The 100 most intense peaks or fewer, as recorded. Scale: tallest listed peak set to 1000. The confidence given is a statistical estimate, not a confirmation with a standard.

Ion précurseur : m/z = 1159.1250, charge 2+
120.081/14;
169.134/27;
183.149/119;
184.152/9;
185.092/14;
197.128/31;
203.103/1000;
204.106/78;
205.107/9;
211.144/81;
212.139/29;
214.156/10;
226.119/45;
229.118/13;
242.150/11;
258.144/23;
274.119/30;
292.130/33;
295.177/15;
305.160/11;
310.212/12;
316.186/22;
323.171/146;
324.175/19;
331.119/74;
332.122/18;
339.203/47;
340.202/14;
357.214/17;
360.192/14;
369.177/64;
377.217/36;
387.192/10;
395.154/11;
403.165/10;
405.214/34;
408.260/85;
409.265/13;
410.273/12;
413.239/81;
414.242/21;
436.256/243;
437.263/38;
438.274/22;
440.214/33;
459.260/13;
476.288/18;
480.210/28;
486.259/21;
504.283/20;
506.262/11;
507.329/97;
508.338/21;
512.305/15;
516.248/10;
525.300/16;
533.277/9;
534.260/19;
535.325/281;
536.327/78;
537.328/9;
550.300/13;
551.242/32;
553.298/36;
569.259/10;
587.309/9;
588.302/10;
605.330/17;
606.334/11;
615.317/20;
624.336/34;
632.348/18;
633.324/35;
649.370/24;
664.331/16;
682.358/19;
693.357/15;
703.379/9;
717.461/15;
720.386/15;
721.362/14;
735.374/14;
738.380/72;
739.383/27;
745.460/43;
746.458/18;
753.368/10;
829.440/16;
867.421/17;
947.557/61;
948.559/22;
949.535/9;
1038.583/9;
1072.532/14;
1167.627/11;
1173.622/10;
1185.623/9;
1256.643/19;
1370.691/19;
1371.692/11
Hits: {"FSGLVEPVGDALANPPQLVPLPS": "99%"}
Mods: none
Chemical formula: C107H169N25O32
Theoretical neutral mass: 2316.2365 Da
Bonds covered: 13 of 22
Annotation:
120.081 → imm. F
169.134 → int PV-CO
183.149 → int PL-CO
184.152 → int PL-CO isotope
185.092 → y2-H2O
197.128 → int PV
203.103 → y2
204.106 → y2 isotope
205.107 → y2 2nd isotope
211.144 → int PL
214.156 → int QL-CO
226.119 → int PQ
229.118 → int VE
242.150 → int QL
258.144 → int SGL
274.119 → b3-H2O
292.130 → b3
310.212 → int LVP
316.186 → y3
323.171 → int PPQ
324.175 → int PPQ isotope
339.203 → int PQL
357.214 → int SGLV
369.177 → int PVGD
377.217 → a4
405.214 → b4
413.239 → y4
414.242 → y4 isotope
436.256 → int PPQL
437.263 → int PPQL isotope
438.274 → int PQLV
440.214 → int PVGDA
476.288 → a5
504.283 → b5
512.305 → y5
535.325 → int PPQLV
536.327 → int PPQLV isotope
537.328 → int PPQLV 2nd isotope
553.298 → int PVGDAL
605.330 → a6
606.334 → a6 isotope
615.317 → b6-H2O
633.324 → b6
829.440 → b8
947.557 → y9
948.559 → y9 isotope
1072.532 → b11
1185.623 → b12
1256.643 → b13
1370.691 → b14
1371.692 → b14 isotope

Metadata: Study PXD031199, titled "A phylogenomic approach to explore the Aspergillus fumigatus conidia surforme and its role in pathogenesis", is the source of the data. Conditions of this sample: material: conidial surface peptides (trypsin shaving); medium: potato dextrose agar. Digestion: trypsin. Measured on Q Exactive HF.